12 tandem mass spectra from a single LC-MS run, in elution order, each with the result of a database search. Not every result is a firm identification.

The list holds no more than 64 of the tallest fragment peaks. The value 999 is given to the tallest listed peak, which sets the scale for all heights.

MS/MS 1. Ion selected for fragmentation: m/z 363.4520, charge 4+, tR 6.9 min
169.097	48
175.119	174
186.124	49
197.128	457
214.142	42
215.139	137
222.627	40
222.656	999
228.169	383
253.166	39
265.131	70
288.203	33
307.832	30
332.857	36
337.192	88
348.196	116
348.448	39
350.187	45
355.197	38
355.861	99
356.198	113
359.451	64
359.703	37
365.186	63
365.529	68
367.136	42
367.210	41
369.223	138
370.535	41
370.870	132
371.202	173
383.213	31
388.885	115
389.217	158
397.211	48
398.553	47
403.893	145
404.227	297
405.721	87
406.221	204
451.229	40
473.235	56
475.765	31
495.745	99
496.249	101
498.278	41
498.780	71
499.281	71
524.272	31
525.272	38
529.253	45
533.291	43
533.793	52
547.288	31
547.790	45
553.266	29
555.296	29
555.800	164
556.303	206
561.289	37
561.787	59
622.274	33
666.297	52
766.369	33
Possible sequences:
#1 EIVNK[Carbamidomethyl]HNDLRR (prob. 0.75)
Identified fragments:
169.097	48	none
175.119	174	y(1)+
186.124	49	none
197.128	457	none
214.142	42	y(3)-NH3++
215.139	137	a(2)+
222.627	40	none
222.656	999	y(3)++
228.169	383	none
253.166	39	none
265.131	70	none
288.203	33	none
307.832	30	none
332.857	36	none
337.192	88	y(5)++
348.196	116	none
348.448	39	none
350.187	45	none
355.197	38	none
355.861	99	none
356.198	113	none
359.451	64	none
359.703	37	none
365.186	63	none
365.529	68	none
367.136	42	int(HND)
367.210	41	none
369.223	138	none
370.535	41	y(8)+++
370.870	132	none
371.202	173	none
383.213	31	none
388.885	115	none
389.217	158	none
397.211	48	none
398.553	47	none
403.893	145	none
404.227	297	none
405.721	87	y(6)++
406.221	204	none
451.229	40	none
473.235	56	none
475.765	31	none
495.745	99	none
496.249	101	none
498.278	41	y(7)++
498.780	71	none
499.281	71	none
524.272	31	none
525.272	38	none
529.253	45	none
533.291	43	none
533.793	52	none
547.288	31	none
547.790	45	none
553.266	29	none
555.296	29	y(8)++
555.800	164	none
556.303	206	none
561.289	37	none
561.787	59	none
622.274	33	none
666.297	52	none
766.369	33	none

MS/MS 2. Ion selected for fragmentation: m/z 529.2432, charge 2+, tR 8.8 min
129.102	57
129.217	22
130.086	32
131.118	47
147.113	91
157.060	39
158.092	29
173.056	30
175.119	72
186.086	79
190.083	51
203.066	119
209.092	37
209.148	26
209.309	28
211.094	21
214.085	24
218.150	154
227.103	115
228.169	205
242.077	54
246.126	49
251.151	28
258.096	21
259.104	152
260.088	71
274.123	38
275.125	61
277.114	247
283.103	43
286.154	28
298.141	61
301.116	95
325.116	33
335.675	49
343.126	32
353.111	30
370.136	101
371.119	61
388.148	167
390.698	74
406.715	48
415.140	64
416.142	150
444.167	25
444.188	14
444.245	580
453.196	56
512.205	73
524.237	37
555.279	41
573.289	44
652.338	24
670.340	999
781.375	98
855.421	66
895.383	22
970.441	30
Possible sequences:
#1 SN[Deamidated]GQPEPEAK (prob. 0.99)
Molecular formula: C43H68N12O19; From protein: Immunoglobulin heavy constant mu (IGHM, A0A5F5PLA4); Residues the ladder does not order: P7-E8
Identified fragments:
129.102	57	y(1)-H2O+
129.217	22	none
130.086	32	y(1)-NH3+
131.118	47	none
147.113	91	y(1)+
157.060	39	none
158.092	29	int(GQ-CO)
173.056	30	int(N[Deamidated]G)
175.119	72	none
186.086	79	int(GQ)
190.083	51	none
203.066	119	b(2)+
209.092	37	int(PE-H2O)
209.148	26	none
209.309	28	none
211.094	21	none
214.085	24	none
218.150	154	y(2)+
227.103	115	int(PE)
228.169	205	none
242.077	54	b(3)-H2O+
246.126	49	none
251.151	28	none
258.096	21	none
259.104	152	none
260.088	71	b(3)+
274.123	38	none
275.125	61	none
277.114	247	none
283.103	43	none
286.154	28	none
298.141	61	int(PEA)
301.116	95	int(N[Deamidated]GQ)
325.116	33	none
335.675	49	y(6)++
343.126	32	none
353.111	30	none
370.136	101	b(4)-H2O+
371.119	61	b(4)-NH3+
388.148	167	b(4)+
390.698	74	y(7)-H2O++
406.715	48	none
415.140	64	none
416.142	150	none
444.167	25	none
444.188	14	none
444.245	580	y(4)+
453.196	56	int(PEPE)
512.205	73	none
524.237	37	int(PEPEA)
555.279	41	y(5)-H2O+
573.289	44	y(5)+
652.338	24	none
670.340	999	y(6)+
781.375	98	y(7)-NH3+
855.421	66	y(8)+
895.383	22	none
970.441	30	y(9)+

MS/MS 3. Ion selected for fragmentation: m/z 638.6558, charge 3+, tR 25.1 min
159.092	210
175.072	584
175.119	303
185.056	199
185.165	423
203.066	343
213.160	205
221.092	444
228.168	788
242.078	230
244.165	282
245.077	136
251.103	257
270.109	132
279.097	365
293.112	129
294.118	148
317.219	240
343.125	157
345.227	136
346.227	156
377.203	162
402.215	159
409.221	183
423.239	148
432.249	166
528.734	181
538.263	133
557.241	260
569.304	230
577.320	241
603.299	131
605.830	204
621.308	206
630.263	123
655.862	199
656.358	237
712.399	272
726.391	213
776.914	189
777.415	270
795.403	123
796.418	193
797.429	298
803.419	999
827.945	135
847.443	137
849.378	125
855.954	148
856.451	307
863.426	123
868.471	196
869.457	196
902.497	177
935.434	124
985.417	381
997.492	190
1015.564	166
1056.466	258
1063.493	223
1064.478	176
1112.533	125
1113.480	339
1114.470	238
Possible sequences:
#1 DSGTELTGHLVPHHDGLK isolated at M+1 (prob. 0.99)
Molecular formula: C82H129N25O28; From protein: Cadherin EGF LAG seven-pass G-type receptor 2 (CELSR2, A0A3Q2L357); Residues the ladder does not order: D1-S2, G3-T4, T7-H9, P12-H13, G16-K18
Identified fragments:
159.092	210	none
175.072	584	a(2)+
175.119	303	none
185.056	199	b(2)-H2O+
185.165	423	none
203.066	343	b(2)+
213.160	205	none
221.092	444	none
228.168	788	none
242.078	230	b(3)-H2O+
244.165	282	none
245.077	136	none
251.103	257	none
270.109	132	none
279.097	365	none
293.112	129	none
294.118	148	none
317.219	240	y(3)+
343.125	157	b(4)-H2O+
345.227	136	none
346.227	156	none
377.203	162	none
402.215	159	y(7)++
409.221	183	int(LTGH)
423.239	148	none
432.249	166	y(4)+
528.734	181	none
538.263	133	none
557.241	260	none
569.304	230	y(5)+
577.320	241	none
603.299	131	none
605.830	204	none
621.308	206	none
630.263	123	none
655.862	199	y(12)++
656.358	237	y(12)++ iso1
712.399	272	y(13)++
726.391	213	none
776.914	189	y(14)++
777.415	270	y(14)++ iso1
795.403	123	none
796.418	193	none
797.429	298	none
803.419	999	y(7)+
827.945	135	none
847.443	137	y(16)-NH3++
849.378	125	none
855.954	148	y(16)++
856.451	307	y(16)++ iso1
863.426	123	none
868.471	196	none
869.457	196	none
902.497	177	y(8)+
935.434	124	none
985.417	381	none
997.492	190	none
1015.564	166	y(9)+
1056.466	258	none
1063.493	223	none
1064.478	176	none
1112.533	125	none
1113.480	339	none
1114.470	238	none

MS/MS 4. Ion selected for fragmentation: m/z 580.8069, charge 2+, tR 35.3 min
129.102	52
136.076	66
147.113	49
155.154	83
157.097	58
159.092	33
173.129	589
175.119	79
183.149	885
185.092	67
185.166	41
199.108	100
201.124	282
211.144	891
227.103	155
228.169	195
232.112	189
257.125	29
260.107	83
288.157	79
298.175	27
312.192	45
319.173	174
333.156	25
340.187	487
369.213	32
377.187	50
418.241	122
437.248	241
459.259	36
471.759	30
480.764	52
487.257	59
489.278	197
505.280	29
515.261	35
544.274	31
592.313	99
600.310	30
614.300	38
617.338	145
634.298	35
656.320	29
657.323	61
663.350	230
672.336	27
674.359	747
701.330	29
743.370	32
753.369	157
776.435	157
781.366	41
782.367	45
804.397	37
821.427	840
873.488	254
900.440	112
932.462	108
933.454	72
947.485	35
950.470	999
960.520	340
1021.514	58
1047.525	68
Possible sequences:
#1 [Delta:H(2)C(2)]-LAEFGQAVGSR (prob. 0.85)
From protein: Jacalin-type lectin domain-containing protein (A0A3Q2GVZ5); Residues the ladder does not order: G9-S10
Identified fragments:
129.102	52	int(VG-CO)
136.076	66	none
147.113	49	none
155.154	83	none
157.097	58	int(VG)
159.092	33	none
173.129	589	none
175.119	79	y(1)+
183.149	885	a(2)+
185.092	67	none
185.166	41	none
199.108	100	none
201.124	282	none
211.144	891	b(2)+
227.103	155	none
228.169	195	none
232.112	189	none
257.125	29	int(GQA)
260.107	83	none
288.157	79	none
298.175	27	none
312.192	45	a(3)+
319.173	174	y(3)+
333.156	25	int(FGQ)
340.187	487	b(3)+
369.213	32	none
377.187	50	none
418.241	122	y(4)+
437.248	241	none
459.259	36	a(4)+
471.759	30	none
480.764	52	none
487.257	59	b(4)+
489.278	197	y(5)+
505.280	29	none
515.261	35	none
544.274	31	b(5)+
592.313	99	none
600.310	30	y(6)-NH3+
614.300	38	none
617.338	145	y(6)+
634.298	35	none
656.320	29	none
657.323	61	none
663.350	230	none
672.336	27	b(6)+
674.359	747	y(7)+
701.330	29	none
743.370	32	b(7)+
753.369	157	none
776.435	157	none
781.366	41	none
782.367	45	none
804.397	37	y(8)-NH3+
821.427	840	y(8)+
873.488	254	none
900.440	112	none
932.462	108	y(9)-H2O+
933.454	72	none
947.485	35	none
950.470	999	y(9)+
960.520	340	none
1021.514	58	y(10)+
1047.525	68	none

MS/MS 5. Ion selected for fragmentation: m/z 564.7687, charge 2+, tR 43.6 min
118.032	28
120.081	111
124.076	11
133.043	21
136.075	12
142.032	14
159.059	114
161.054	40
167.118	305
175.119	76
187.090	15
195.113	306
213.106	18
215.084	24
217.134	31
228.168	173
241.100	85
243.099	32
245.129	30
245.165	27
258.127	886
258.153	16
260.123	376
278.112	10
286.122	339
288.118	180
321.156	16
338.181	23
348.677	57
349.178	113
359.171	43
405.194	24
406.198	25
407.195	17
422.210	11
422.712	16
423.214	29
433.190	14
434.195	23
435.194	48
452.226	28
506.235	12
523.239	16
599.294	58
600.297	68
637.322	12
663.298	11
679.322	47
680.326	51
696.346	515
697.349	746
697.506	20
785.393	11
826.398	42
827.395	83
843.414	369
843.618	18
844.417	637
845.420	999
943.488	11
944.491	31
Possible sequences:
#1 [Delta:H(2)C(2)]-C[Carbamidomethyl]VFPFNYR (prob. 0.85)
Residues the ladder does not order: C1-V2
Identified fragments:
118.032	28	none
120.081	111	Imm-F
124.076	11	none
133.043	21	Imm-C(cam)
136.075	12	Imm-Y
142.032	14	none
159.059	114	a(1)+
161.054	40	none
167.118	305	none
175.119	76	y(1)+
187.090	15	none
195.113	306	none
213.106	18	none
215.084	24	none
217.134	31	none
228.168	173	none
241.100	85	none
243.099	32	none
245.129	30	none
245.165	27	none
258.127	886	a(2)+
258.153	16	none
260.123	376	none
278.112	10	none
286.122	339	b(2)+
288.118	180	none
321.156	16	y(2)-NH3+
338.181	23	y(2)+
348.677	57	y(5)++
349.178	113	none
359.171	43	int(PFN)
405.194	24	a(3)+
406.198	25	none
407.195	17	none
422.210	11	y(6)++
422.712	16	none
423.214	29	none
433.190	14	b(3)+
434.195	23	none
435.194	48	y(3)-NH3+
452.226	28	y(3)+
506.235	12	none
523.239	16	none
599.294	58	y(4)+
600.297	68	none
637.322	12	none
663.298	11	none
679.322	47	y(5)-NH3+
680.326	51	none
696.346	515	y(5)+
697.349	746	none
697.506	20	none
785.393	11	none
826.398	42	none
827.395	83	none
843.414	369	y(6)+
843.618	18	none
844.417	637	none
845.420	999	none
943.488	11	none
944.491	31	none

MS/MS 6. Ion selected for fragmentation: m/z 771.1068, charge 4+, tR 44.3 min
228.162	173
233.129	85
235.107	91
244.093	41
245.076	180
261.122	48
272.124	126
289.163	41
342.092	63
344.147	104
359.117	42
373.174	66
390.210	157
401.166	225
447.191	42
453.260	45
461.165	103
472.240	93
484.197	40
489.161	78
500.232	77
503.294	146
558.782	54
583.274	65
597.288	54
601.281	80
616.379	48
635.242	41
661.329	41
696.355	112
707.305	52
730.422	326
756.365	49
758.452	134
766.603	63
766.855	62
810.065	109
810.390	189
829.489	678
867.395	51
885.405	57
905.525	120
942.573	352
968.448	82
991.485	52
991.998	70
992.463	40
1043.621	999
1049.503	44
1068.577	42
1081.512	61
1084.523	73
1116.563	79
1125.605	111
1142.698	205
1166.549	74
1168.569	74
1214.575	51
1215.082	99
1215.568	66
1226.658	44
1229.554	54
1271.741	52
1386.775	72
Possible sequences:
#1 QDDFFPYADGPHMFWTGYFSSRPALK isolated at M+1 (prob. 0.90)
Molecular formula: C146H194N34O39S; From protein: Alpha-mannosidase (MAN2B1, A0A3Q2L4I6); Residues the ladder does not order: Q1-D2, P6-Y7, A8-D9, G10-W15, S20-K26
Identified fragments:
228.162	173	none
233.129	85	none
235.107	91	none
244.093	41	b(2)+
245.076	180	none
261.122	48	none
272.124	126	none
289.163	41	none
342.092	63	b(3)-NH3+
344.147	104	none
359.117	42	b(3)+
373.174	66	none
390.210	157	none
401.166	225	none
447.191	42	none
453.260	45	y(8)++
461.165	103	none
472.240	93	none
484.197	40	none
489.161	78	b(4)-NH3+
500.232	77	none
503.294	146	none
558.782	54	none
583.274	65	none
597.288	54	none
601.281	80	none
616.379	48	none
635.242	41	b(5)-H2O+
661.329	41	y(17)+++
696.355	112	none
707.305	52	none
730.422	326	none
756.365	49	none
758.452	134	y(7)+
766.603	63	precursor-NH3++++
766.855	62	precursor-NH3++++ iso1
810.065	109	y(21)+++
810.390	189	none
829.489	678	none
867.395	51	none
885.405	57	none
905.525	120	y(8)+
942.573	352	none
968.448	82	none
991.485	52	y(17)++
991.998	70	none
992.463	40	none
1043.621	999	none
1049.503	44	none
1068.577	42	y(9)+
1081.512	61	none
1084.523	73	y(19)++
1116.563	79	none
1125.605	111	y(10)+
1142.698	205	none
1166.549	74	none
1168.569	74	none
1214.575	51	y(21)++
1215.082	99	y(21)++ iso1
1215.568	66	none
1226.658	44	y(11)+
1229.554	54	none
1271.741	52	none
1386.775	72	none

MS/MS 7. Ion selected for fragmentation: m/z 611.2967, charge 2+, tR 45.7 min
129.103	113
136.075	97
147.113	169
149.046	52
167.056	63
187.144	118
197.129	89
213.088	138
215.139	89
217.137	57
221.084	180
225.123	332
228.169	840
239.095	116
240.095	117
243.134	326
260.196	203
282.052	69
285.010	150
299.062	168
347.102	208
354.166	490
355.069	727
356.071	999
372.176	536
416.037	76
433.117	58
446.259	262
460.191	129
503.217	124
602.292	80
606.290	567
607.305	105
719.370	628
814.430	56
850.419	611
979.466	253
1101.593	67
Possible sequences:
#1 [Formyl]-LTEMIC[Carbamidomethyl]GELK (prob. 0.90)
Molecular formula: C51H88N12O18S2; From protein: Serine peptidase inhibitor, Kunitz type 4 (SPINT4, A0A5F5PRM3); Residues the ladder does not order: L1-T2, G7-E8
Identified fragments:
129.103	113	y(1)-H2O+
136.075	97	none
147.113	169	y(1)+
149.046	52	none
167.056	63	none
187.144	118	none
197.129	89	none
213.088	138	none
215.139	89	a(2)+
217.137	57	none
221.084	180	none
225.123	332	b(2)-H2O+
228.169	840	none
239.095	116	none
240.095	117	none
243.134	326	b(2)+
260.196	203	y(2)+
282.052	69	none
285.010	150	none
299.062	168	none
347.102	208	int(C[Carbamidomethyl]GE)
354.166	490	b(3)-H2O+
355.069	727	none
356.071	999	none
372.176	536	b(3)+
416.037	76	none
433.117	58	none
446.259	262	y(4)+
460.191	129	none
503.217	124	b(4)+
602.292	80	precursor-H2O++
606.290	567	y(5)+
607.305	105	none
719.370	628	y(6)+
814.430	56	none
850.419	611	y(7)+
979.466	253	y(8)+
1101.593	67	none

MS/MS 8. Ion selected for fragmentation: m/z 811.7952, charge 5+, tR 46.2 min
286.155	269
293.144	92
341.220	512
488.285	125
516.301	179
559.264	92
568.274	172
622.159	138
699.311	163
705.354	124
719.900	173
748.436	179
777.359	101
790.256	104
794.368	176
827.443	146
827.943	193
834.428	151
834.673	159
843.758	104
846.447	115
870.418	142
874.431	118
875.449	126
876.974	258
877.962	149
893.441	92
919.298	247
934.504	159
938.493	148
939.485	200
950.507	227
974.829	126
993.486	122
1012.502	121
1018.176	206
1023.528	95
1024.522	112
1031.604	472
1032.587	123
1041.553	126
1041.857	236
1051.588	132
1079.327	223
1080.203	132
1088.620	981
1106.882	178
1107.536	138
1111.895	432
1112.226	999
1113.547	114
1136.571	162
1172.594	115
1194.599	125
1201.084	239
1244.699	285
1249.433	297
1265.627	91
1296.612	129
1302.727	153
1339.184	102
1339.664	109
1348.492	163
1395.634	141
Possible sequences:
#1 WVSTSC[Carbamidomethyl]PNAEFVFKGDDDVFVNTHHILNYLNSLSK isolated at M+1 (prob. 0.90)
Molecular formula: C183H269N47O56S; From protein: Hexosyltransferase (B3GNT2, F6XBJ7); Residues the ladder does not order: W1-V2, S3-C6, P7-E10, F11-F13, D16-V19, N22-T23, H24-I26, N28-K35
Identified fragments:
286.155	269	b(2)+
293.144	92	none
341.220	512	none
488.285	125	none
516.301	179	none
559.264	92	none
568.274	172	none
622.159	138	none
699.311	163	none
705.354	124	none
719.900	173	y(12)++
748.436	179	none
777.359	101	none
790.256	104	none
794.368	176	none
827.443	146	y(14)++
827.943	193	y(14)++ iso1
834.428	151	none
834.673	159	none
843.758	104	y(22)+++
846.447	115	none
870.418	142	none
874.431	118	none
875.449	126	none
876.974	258	y(15)++
877.962	149	none
893.441	92	none
919.298	247	none
934.504	159	none
938.493	148	y(8)+
939.485	200	none
950.507	227	y(16)++
974.829	126	y(25)+++
993.486	122	none
1012.502	121	none
1018.176	206	none
1023.528	95	none
1024.522	112	none
1031.604	472	none
1032.587	123	none
1041.553	126	none
1041.857	236	none
1051.588	132	y(9)+
1079.327	223	none
1080.203	132	none
1088.620	981	none
1106.882	178	none
1107.536	138	none
1111.895	432	y(29)+++
1112.226	999	y(29)+++ iso1
1113.547	114	none
1136.571	162	none
1172.594	115	y(20)++
1194.599	125	none
1201.084	239	y(21)++
1244.699	285	none
1249.433	297	none
1265.627	91	none
1296.612	129	none
1302.727	153	none
1339.184	102	none
1339.664	109	none
1348.492	163	none
1395.634	141	none

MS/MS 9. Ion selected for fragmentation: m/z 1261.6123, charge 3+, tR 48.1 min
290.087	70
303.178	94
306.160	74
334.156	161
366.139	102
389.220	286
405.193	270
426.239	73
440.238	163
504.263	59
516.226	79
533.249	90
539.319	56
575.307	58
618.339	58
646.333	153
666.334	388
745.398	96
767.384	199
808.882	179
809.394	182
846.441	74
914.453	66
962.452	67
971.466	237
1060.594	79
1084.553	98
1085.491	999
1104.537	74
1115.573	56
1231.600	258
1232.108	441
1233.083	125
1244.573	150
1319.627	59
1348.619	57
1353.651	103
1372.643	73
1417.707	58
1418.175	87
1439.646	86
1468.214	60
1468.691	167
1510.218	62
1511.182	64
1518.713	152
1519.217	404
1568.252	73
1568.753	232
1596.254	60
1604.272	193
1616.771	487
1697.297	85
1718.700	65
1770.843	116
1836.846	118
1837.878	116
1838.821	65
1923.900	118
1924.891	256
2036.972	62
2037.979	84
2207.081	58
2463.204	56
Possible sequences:
#1 LQFWAVTTEN[Deamidated]EPSAGLISGYPFQC[Carbamidomethyl]LGFTPEHQR isolated at M+1 (prob. 0.65)
#2 LQFWAVTTENEPSAGLISGYPFQC[Carbamidomethyl]LGFTPEHQR isolated at M+2 (prob. 0.25)
From protein: Glucosylceramidase (GBA1, F6WDY8)
Identified fragments, assuming the first:
290.087	70	none
303.178	94	y(2)+
306.160	74	int(FW-CO)
334.156	161	int(FW)
366.139	102	none
389.220	286	b(3)+
405.193	270	int(FWA)
426.239	73	int(PSAGL)
440.238	163	y(3)+
504.263	59	int(FWAV)
516.226	79	none
533.249	90	int(QFWA)
539.319	56	int(PSAGLI)
575.307	58	b(4)+
618.339	58	a(5)+
646.333	153	b(5)+
666.334	388	y(5)+
745.398	96	b(6)+
767.384	199	y(6)+
808.882	179	y(13)++
809.394	182	none
846.441	74	b(7)+
914.453	66	y(7)+
962.452	67	y(16)++
971.466	237	y(8)+
1060.594	79	none
1084.553	98	y(9)+
1085.491	999	none
1104.537	74	none
1115.573	56	none
1231.600	258	y(22)++
1232.108	441	y(22)++ iso1
1233.083	125	none
1244.573	150	y(10)+
1319.627	59	none
1348.619	57	none
1353.651	103	y(24)++
1372.643	73	y(11)+
1417.707	58	none
1418.175	87	y(25)++
1439.646	86	none
1468.214	60	none
1468.691	167	y(26)++
1510.218	62	y(27)-H2O++
1511.182	64	none
1518.713	152	none
1519.217	404	y(27)++
1568.252	73	none
1568.753	232	y(28)++
1596.254	60	none
1604.272	193	y(29)++
1616.771	487	y(13)+
1697.297	85	y(30)++
1718.700	65	none
1770.843	116	y(31)++
1836.846	118	y(15)+
1837.878	116	none
1838.821	65	none
1923.900	118	y(16)+
1924.891	256	y(16)+ iso1
2036.972	62	y(17)+
2037.979	84	y(17)+ iso1
2207.081	58	y(19)+
2463.204	56	none

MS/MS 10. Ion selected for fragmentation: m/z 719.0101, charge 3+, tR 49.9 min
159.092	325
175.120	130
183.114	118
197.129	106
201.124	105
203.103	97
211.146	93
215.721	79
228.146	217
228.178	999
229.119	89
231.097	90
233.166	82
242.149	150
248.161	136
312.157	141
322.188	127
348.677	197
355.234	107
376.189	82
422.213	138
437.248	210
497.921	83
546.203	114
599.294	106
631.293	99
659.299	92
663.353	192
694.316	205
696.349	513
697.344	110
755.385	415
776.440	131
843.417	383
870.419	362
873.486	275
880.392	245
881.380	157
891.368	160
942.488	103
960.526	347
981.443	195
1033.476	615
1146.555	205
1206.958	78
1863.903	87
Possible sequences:
#1 TEEDAIYSVIYDGYNVFR isolated at M+1 (prob. 0.99)
Molecular formula: C98H140N22O33; From protein: Lipocalin/cytosolic fatty-acid binding domain-containing protein (LOC100053653, A0A5F5PJ61); Residues the ladder does not order: T1-E2, E3-A5, Y7-V9, G13-V16
Identified fragments:
159.092	325	none
175.120	130	y(1)+
183.114	118	none
197.129	106	none
201.124	105	none
203.103	97	a(2)+
211.146	93	none
215.721	79	none
228.146	217	none
228.178	999	none
229.119	89	none
231.097	90	b(2)+
233.166	82	none
242.149	150	none
248.161	136	none
312.157	141	none
322.188	127	y(2)+
348.677	197	none
355.234	107	none
376.189	82	none
422.213	138	none
437.248	210	none
497.921	83	none
546.203	114	b(5)+
599.294	106	none
631.293	99	a(6)+
659.299	92	b(6)+
663.353	192	none
694.316	205	none
696.349	513	none
697.344	110	none
755.385	415	y(6)+
776.440	131	none
843.417	383	none
870.419	362	y(7)+
873.486	275	none
880.392	245	none
881.380	157	none
891.368	160	b(8)-H2O+
942.488	103	none
960.526	347	none
981.443	195	none
1033.476	615	y(8)+
1146.555	205	y(9)+
1206.958	78	none
1863.903	87	none

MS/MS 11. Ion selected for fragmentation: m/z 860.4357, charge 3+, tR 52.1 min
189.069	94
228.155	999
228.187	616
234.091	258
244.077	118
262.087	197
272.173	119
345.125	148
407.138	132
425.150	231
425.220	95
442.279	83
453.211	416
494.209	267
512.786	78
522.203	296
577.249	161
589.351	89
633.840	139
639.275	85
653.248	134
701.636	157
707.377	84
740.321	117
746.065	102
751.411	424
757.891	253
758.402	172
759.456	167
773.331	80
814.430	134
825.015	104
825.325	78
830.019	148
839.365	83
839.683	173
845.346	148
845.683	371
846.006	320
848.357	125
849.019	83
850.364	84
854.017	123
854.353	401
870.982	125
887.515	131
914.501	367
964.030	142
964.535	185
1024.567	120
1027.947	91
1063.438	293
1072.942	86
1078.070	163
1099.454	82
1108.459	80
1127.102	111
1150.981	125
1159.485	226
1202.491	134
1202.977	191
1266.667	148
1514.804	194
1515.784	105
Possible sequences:
#1 C[Pyro-carbamidomethyl]PSPPMVSLITFGGQHQGIFGLPR (prob. 0.70)
Identified fragments:
189.069	94	none
228.155	999	none
228.187	616	none
234.091	258	none
244.077	118	none
262.087	197	none
272.173	119	y(2)+
345.125	148	none
407.138	132	b(4)-H2O+
425.150	231	b(4)+
425.220	95	int(PPMV)
442.279	83	y(4)+
453.211	416	none
494.209	267	a(5)+
512.786	78	y(9)++
522.203	296	b(5)+
577.249	161	none
589.351	89	y(5)+
633.840	139	y(12)++
639.275	85	none
653.248	134	b(6)+
701.636	157	none
707.377	84	y(13)++
740.321	117	none
746.065	102	none
751.411	424	y(21)+++
757.891	253	y(14)++
758.402	172	none
759.456	167	y(7)+
773.331	80	none
814.430	134	y(15)++
825.015	104	none
825.325	78	none
830.019	148	none
839.365	83	none
839.683	173	none
845.346	148	none
845.683	371	none
846.006	320	none
848.357	125	none
849.019	83	none
850.364	84	none
854.017	123	none
854.353	401	none
870.982	125	y(16)++
887.515	131	y(8)+
914.501	367	y(17)++
964.030	142	y(18)++
964.535	185	y(18)++ iso1
1024.567	120	y(9)+
1027.947	91	none
1063.438	293	none
1072.942	86	none
1078.070	163	y(20)++
1099.454	82	none
1108.459	80	none
1127.102	111	none
1150.981	125	none
1159.485	226	none
1202.491	134	none
1202.977	191	none
1266.667	148	y(12)+
1514.804	194	y(14)+
1515.784	105	none

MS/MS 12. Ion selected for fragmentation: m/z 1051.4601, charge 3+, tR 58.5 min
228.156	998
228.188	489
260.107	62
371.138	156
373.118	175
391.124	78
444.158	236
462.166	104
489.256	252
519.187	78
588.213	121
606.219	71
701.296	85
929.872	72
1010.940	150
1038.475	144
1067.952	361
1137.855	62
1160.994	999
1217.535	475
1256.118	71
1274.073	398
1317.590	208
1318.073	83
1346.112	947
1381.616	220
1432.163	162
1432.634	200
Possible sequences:
#1 [Formyl]-C[Carbamidomethyl]TTAGSLLWNYWC[Carbamidomethyl]SVTADYDRDGAWR (prob. 0.40)
Identified fragments:
228.156	998	none
228.188	489	none
260.107	62	none
371.138	156	none
373.118	175	b(3)-H2O+
391.124	78	b(3)+
444.158	236	b(4)-H2O+
462.166	104	b(4)+
489.256	252	y(4)+
519.187	78	b(5)+
588.213	121	b(6)-H2O+
606.219	71	b(6)+
701.296	85	b(7)-H2O+
929.872	72	none
1010.940	150	y(16)++
1038.475	144	y(8)+
1067.952	361	y(17)++
1137.855	62	none
1160.994	999	y(18)++
1217.535	475	y(19)++
1256.118	71	none
1274.073	398	y(20)++
1317.590	208	y(21)++
1318.073	83	none
1346.112	947	y(22)++
1381.616	220	y(23)++
1432.163	162	y(24)++
1432.634	200	none

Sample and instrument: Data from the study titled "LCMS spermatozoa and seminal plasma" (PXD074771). The sample is from Equus caballus. Sample details: material: seminal plasma. The protease used was trypsin. The measurements used Q Exactive HF as the mass spectrometer and HCD for fragmentation.